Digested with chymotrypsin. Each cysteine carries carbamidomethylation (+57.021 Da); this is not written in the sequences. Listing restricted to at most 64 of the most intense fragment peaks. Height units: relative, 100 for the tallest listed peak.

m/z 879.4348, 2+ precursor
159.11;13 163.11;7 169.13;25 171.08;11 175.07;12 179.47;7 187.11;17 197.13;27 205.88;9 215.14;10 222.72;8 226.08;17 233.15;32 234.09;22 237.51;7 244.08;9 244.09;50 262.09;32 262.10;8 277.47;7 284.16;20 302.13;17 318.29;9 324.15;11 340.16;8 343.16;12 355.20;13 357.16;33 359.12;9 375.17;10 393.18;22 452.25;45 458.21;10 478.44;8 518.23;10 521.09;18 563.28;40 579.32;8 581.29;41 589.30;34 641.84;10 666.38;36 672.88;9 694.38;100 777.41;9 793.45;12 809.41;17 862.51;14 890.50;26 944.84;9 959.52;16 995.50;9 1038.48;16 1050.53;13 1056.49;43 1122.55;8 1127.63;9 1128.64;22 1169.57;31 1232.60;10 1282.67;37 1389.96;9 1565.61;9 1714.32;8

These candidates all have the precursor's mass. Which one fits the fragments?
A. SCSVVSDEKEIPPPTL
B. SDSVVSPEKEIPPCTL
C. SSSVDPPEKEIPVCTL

It's C: SSSVDPPEKEIPVCTL. Count of matched b and y ions: 1 for A, 2 for B and 10 for C.

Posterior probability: 99%
Fragment assignments: 175.07 b2 | 215.14 y2-H2O | 233.15 y2 | 244.09 b3-H2O | 262.10 b3 | 302.13 int. SVD | 324.15 int. PPE | 343.16 b4-H2O | 355.20 int. PEK | 357.16 int. PVC | 375.17 y3-H2O | 393.18 y3 | 452.25 int. PPEK | 458.21 int. PVCT | 581.29 int. PPEKE | 589.30 y5 | 641.84 y11^2+ | 694.38 int. PPEKEI | 959.52 y8 | 1038.48 b10-H2O | 1056.49 b10 | 1169.57 b11 | 1282.67 y11